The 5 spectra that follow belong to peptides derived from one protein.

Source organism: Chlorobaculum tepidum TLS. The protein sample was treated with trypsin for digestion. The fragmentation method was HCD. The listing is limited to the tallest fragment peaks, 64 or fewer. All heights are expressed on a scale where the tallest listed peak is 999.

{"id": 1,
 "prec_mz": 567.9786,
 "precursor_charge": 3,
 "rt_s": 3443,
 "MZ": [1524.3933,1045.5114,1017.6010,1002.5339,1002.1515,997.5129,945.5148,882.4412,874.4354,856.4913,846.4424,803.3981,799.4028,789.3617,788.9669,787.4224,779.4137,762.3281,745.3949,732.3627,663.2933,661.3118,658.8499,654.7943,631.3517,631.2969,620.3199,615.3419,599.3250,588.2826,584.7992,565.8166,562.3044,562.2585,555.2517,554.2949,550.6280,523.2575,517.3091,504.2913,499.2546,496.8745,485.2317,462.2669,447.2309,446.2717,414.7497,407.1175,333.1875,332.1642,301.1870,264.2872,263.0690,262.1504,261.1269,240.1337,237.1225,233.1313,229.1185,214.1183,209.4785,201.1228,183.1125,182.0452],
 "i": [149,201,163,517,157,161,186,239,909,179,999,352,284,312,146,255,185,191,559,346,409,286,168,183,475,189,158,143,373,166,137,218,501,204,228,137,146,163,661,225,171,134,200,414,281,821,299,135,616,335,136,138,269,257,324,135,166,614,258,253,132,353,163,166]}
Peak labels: y_2 at 262.1504; y_3 at 333.1875; y_4 at 446.2717; y_5 at 517.3091; y_6 at 631.3517; y_7 at 745.3949; y_8 at 846.4424; y_9 at 945.5148; y_10 at 1002.5339; y_11(2+) at 565.8166; y_13(2+) at 658.8499; y_16(2+) at 787.4224; b_9 at 856.4913; b_6-18 at 554.2949; b_12-17(2+) at 584.7992; b_13-17(2+) at 620.3199; precursor-17(3+) at 562.3044
Sequence: KGSIADKGVTNNAIASR, 99%

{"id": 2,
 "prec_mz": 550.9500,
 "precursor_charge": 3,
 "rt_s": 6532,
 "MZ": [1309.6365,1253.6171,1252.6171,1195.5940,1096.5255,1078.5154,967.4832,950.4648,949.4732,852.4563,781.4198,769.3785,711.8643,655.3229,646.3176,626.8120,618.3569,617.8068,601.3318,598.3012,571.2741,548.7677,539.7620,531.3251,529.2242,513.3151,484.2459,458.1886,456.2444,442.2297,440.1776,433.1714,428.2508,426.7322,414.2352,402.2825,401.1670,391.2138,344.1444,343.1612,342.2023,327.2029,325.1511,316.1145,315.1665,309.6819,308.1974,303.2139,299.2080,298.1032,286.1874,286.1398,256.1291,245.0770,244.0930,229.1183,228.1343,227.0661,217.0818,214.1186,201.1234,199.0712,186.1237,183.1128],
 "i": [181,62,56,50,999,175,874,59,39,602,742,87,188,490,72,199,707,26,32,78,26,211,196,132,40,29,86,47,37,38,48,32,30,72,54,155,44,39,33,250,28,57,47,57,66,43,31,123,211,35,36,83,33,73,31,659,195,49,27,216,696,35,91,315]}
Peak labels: y_2 at 303.2139; y_3 at 402.2825; y_4 at 531.3251; y_5 at 618.3569; y_5(2+) at 309.6819; y_6 at 781.4198; y_6(2+) at 391.2138; y_7 at 852.4563; y_7(2+) at 426.7322; y_8 at 967.4832; y_8(2+) at 484.2459; y_9 at 1096.5255; y_9(2+) at 548.7677; y_10 at 1195.5940; y_10(2+) at 598.3012; y_11 at 1252.6171; y_11(2+) at 626.8120; y_12 at 1309.6365; y_12(2+) at 655.3229; y_13(2+) at 711.8643; y_14(2+) at 769.3785; b_2 at 229.1183; b_3 at 342.2023; b_5 at 456.2444; y_2-17 at 286.1874; y_4-18 at 513.3151; y_5-17 at 601.3318; y_8-18 at 949.4732; y_8-17 at 950.4648; y_9-18 at 1078.5154; y_9-18(2+) at 539.7620; y_11-18(2+) at 617.8068; y_12-18(2+) at 646.3176; a_2 at 201.1234; a_5 at 428.2508; internal SE-18 at 199.0712; internal GGV at 214.1186; internal SE at 217.0818; internal ED-18 at 227.0661; internal LGG at 228.1343; internal ED at 245.0770; internal DLG at 286.1398; internal EDA-18 at 298.1032; internal EDA at 316.1145; internal LGGV at 327.2029; internal DLGG at 343.1612; internal VED at 344.1444; internal GVED at 401.1670; y_11 iso1 at 1253.6171
Sequence: LDLGGVEDAYSEVKR, 99%

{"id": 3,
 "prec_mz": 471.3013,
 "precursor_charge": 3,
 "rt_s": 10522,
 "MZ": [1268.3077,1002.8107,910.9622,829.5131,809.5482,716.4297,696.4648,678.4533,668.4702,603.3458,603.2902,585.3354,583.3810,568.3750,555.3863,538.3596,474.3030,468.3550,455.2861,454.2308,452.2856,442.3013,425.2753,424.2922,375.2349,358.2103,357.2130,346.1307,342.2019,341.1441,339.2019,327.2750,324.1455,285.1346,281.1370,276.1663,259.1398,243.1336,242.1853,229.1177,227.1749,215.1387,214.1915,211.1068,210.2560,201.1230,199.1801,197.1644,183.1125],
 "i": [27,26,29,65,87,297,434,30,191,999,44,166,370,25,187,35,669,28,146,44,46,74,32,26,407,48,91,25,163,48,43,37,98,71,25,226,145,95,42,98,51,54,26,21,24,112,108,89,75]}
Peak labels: y_2 at 276.1663; y_3 at 375.2349; y_4 at 474.3030; y_5 at 603.3458; y_6 at 716.4297; y_7 at 829.5131; b_2 at 242.1853; b_3 at 357.2130; b_5 at 583.3810; b_6 at 696.4648; b_7 at 809.5482; y_2-17 at 259.1398; y_3-17 at 358.2103; y_5-18 at 585.3354; b_3-18 at 339.2019; b_4-18 at 452.2856; b_6-18 at 678.4533; a_2 at 214.1915; a_5 at 555.3863; a_6 at 668.4702; internal VT-18 at 183.1125; internal IL-28 at 199.1801; internal VT at 201.1230; internal IE-28 at 215.1387; internal IL at 227.1749; internal LD at 229.1177; internal IE at 243.1336; internal LDI at 342.2019; internal LDIL at 455.2861
Sequence: KLDILLIEVVTR, 99%

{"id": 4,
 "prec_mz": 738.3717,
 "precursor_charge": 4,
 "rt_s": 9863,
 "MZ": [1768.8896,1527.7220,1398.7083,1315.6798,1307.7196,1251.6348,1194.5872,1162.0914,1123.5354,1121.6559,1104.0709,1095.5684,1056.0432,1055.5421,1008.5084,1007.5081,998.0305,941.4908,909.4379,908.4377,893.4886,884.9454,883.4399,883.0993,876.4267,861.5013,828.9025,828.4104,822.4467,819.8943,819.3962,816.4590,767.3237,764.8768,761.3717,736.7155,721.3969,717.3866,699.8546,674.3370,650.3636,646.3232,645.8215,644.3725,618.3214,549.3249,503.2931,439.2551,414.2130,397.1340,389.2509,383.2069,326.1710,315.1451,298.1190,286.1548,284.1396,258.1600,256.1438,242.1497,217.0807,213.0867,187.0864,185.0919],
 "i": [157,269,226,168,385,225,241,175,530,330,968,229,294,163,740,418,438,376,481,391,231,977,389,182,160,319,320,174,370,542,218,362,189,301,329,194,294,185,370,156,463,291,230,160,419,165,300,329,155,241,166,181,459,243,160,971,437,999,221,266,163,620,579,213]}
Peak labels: y_3 at 389.2509; y_4 at 503.2931; y_5 at 650.3636; y_6 at 721.3969; y_7 at 822.4467; y_8 at 893.4886; y_9 at 1008.5084; y_10 at 1123.5354; y_11 at 1251.6348; y_12 at 1398.7083; y_12(2+) at 699.8546; y_14(2+) at 828.4104; y_15 at 1768.8896; y_15(2+) at 884.9454; y_16(2+) at 941.4908; y_17(2+) at 998.0305; y_18(2+) at 1055.5421; y_19(2+) at 1104.0709; b_2 at 286.1548; b_3 at 414.2130; y_14-18(2+) at 819.3962; y_14-17(2+) at 819.8943; y_15-17(2+) at 876.4267; y_19-17(2+) at 1095.5684; a_2 at 258.1600; internal PD-28 at 185.0919; internal PD at 213.0867; internal TD at 217.0807; internal IQ at 242.1497; internal WQ at 315.1451; internal PDL at 326.1710; internal PDLI at 439.2551; y_18(2+) iso1 at 1056.0432
Sequence: VWQTDNPDLIIQEFKDDATAFNNKK, 99%
Looks chimeric with: AIPWVFSWNQAR [z=2] - y_5 at 674.3370; y_6 at 761.3717; y_7 at 908.4377; y_8 at 1007.5081

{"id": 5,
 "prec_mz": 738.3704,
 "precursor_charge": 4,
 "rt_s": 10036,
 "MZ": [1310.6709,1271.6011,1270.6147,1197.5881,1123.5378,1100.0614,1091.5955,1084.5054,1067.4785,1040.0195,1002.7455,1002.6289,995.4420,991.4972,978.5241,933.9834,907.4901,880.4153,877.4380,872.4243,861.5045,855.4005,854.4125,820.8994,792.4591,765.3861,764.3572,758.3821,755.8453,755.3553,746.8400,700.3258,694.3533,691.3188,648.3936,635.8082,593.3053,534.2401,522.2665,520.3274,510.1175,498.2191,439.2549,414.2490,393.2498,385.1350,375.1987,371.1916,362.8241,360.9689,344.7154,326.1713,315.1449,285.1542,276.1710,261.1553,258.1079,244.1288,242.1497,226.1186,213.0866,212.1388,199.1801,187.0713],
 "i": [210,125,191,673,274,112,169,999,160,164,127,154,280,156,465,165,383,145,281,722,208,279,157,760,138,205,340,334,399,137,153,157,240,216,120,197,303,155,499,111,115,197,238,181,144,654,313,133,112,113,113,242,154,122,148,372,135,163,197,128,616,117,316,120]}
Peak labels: y_2 at 261.1553; y_3 at 375.1987; y_4 at 522.2665; y_5 at 593.3053; y_6 at 694.3533; y_7 at 765.3861; y_8 at 880.4153; y_9 at 995.4420; y_10 at 1123.5378; y_11 at 1270.6147; y_11(2+) at 635.8082; y_12(2+) at 700.3258; y_13(2+) at 764.3572; y_14(2+) at 820.8994; y_15(2+) at 877.4380; y_16(2+) at 933.9834; y_17(2+) at 991.4972; y_18(2+) at 1040.0195; b_3 at 414.2490; b_6 at 758.3821; b_7 at 872.4243; b_9 at 1084.5054; b_10 at 1197.5881; b_11 at 1310.6709; y_2-17 at 244.1288; y_12-18(2+) at 691.3188; y_13-18(2+) at 755.3553; y_13-17(2+) at 755.8453; b_7-18 at 854.4125; b_7-17 at 855.4005; b_9-17 at 1067.4785; b_9-17(2+) at 534.2401; internal DA at 187.0713; internal PD at 213.0866; internal IQ at 242.1497; internal QE at 258.1079; internal FK at 276.1710; internal WQ at 315.1449; internal PDL at 326.1713; internal IQE at 371.1916; internal PDLI at 439.2549
Sequence: KVWQTDNPDLIIQEFKDDATAFNNK, 99%

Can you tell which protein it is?
Phosphoribosylaminoimidazole-succinocarboxamide synthase (purC, Q8KDT4).

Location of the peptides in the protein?
KVWQTDNPDLIIQEFKDDATAFNNK (14-38), VWQTDNPDLIIQEFKDDATAFNNKK (15-39), KGSIADKGVTNNAIASR (40-56), KLDILLIEVVTR (83-94), LDLGGVEDAYSEVKR (216-230).

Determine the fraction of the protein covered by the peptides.
30% of the sequence (70 out of 235 residues).